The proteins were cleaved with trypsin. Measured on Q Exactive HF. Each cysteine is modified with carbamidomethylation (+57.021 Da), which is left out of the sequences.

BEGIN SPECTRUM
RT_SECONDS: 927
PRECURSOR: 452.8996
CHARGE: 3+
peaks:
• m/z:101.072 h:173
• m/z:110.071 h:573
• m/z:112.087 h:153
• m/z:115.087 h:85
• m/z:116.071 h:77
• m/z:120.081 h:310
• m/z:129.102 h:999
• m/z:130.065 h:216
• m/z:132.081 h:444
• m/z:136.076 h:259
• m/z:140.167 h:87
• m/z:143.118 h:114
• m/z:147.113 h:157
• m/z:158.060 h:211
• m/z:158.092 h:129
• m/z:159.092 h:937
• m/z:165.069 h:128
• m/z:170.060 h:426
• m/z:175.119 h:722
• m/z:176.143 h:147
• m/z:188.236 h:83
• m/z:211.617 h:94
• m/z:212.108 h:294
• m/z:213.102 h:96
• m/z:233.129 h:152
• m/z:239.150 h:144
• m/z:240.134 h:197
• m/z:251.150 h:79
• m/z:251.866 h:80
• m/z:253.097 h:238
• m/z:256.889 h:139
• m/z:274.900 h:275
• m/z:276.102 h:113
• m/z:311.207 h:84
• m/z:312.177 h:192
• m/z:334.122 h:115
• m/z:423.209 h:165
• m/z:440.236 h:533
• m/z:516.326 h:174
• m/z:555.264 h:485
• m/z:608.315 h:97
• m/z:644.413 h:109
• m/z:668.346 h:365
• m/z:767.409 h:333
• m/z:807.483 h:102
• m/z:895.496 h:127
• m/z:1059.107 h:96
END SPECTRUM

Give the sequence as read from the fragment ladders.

Precursor (3+) at m/z 452.8996: neutral mass 1355.677 Da.

y ladder, starting at 19.018 for water plus a proton, read from the C-terminus:
y1 175.119: +156.101 = R
y2 312.177: +137.058 = H
y3 440.236: +128.059 = Q
y4 555.264: +115.028 = D
y5 668.346: +113.082 = L/I
y6 767.409: +99.063 = V
Step from the last y ion to MH+: 589.28 = a stretch that the mass alone does not identify

Sequence with mass gaps: [589.28 Da]VLDQHR. L stands for leucine or isoleucine, which have the same mass.

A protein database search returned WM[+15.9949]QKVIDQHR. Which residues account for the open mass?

WM[+15.9949]QK weighs 589.268, for the gap of 589.28.
Total: 1355.677 Da calculated, 1355.677 Da from the precursor.

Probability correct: 99%
Fragment assignments: 101.072 [imm Q], 110.071 [imm H], 112.087 [imm R-NH3], 158.092 [y1-NH3], 159.092 [imm W], 175.119 [y1], 212.108 [y3-NH3 2+], 276.102 [int. M[+15.9949]Q], 312.177 [y2], 334.122 [b2], 423.209 [y3-NH3], 440.236 [y3], 555.264 [y4], 668.346 [y5], 767.409 [y6]